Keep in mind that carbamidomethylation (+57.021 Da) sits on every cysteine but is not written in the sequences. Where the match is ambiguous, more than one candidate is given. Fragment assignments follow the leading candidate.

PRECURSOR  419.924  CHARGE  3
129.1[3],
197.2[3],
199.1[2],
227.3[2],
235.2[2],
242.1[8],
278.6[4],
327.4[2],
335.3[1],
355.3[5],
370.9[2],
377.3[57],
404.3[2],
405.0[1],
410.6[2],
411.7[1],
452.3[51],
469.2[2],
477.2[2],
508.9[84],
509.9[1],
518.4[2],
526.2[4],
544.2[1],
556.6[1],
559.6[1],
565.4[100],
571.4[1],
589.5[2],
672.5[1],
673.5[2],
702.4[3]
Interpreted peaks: 235.2 y4++, 242.1 b3, 278.6 y5++, 370.9 y7++, 377.3 y10+++, 452.3 y8++, 508.9 y9++, 565.4 y10++, 702.4 b7
Best hit: GAIIYAISPKPK
Assignment confidence: almost certain, 99%
Next best: none
Monoisotopic mass: 1256.7493 Da
Bond coverage: 6 of 11
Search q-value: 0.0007
From protein: Uncharacterized protein (NWMN_0347, A0A0H3K6W6)
Position in protein: 222-233
Precursor neutral mass: 1256.750 Da
Residues the ladder does not order: G1-A2, A6-I7, P9-K12

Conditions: Organism: Staphylococcus aureus subsp. aureus str. Newman. Conditions of this sample: strain: Newman; material: cells; medium: chemically defined medium without methionine; treatment: methionine addition after methionine deprivation; dose: 10 mM methionine. Enzyme used for proteolysis: trypsin. Fragment masses are of low resolution, good to about 0.5 m/z.